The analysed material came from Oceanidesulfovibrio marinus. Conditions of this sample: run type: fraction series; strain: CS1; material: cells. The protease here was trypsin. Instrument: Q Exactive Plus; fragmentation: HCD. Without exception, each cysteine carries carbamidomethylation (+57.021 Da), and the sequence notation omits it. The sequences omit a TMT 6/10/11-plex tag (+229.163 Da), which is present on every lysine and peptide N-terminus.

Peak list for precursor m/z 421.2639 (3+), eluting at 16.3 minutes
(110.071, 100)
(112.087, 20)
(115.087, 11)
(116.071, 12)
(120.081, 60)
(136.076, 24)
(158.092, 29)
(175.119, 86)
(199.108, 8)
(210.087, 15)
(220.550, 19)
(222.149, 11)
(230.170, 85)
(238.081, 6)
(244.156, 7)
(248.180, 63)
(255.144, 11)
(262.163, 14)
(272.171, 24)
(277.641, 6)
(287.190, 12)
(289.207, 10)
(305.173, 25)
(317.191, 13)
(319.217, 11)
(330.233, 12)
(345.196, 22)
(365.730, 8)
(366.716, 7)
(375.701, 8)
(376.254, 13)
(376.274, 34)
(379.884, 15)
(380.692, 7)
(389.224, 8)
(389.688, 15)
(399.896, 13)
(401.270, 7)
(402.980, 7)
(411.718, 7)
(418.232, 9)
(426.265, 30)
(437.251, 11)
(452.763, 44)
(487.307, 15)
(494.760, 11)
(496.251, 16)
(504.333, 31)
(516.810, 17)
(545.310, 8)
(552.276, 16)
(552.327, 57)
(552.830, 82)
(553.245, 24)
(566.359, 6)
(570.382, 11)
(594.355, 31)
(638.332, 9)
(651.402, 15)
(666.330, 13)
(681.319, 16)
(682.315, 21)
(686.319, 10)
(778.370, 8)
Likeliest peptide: GRPAFQK
Conf.: very high, 99%
Chemical formula: C52[13C]8H98N14[15N]2O13
Theoretical neutral mass: 1260.7708 Da
Error: -0.8 ppm
Measured neutral mass: 1260.770 Da
Residues the ladder does not order: P3-A4
Interpreted peaks:
y1 376.274
y2 504.333
y3 651.402
b1 287.190
b2(2+) 222.149
y2-17 487.307
y2-17(2+) 244.156
b2-17 426.265
b3-17(2+) 262.163
b4-17 594.355
imm. R-17 112.087
imm. F 120.081
intact tag 230.170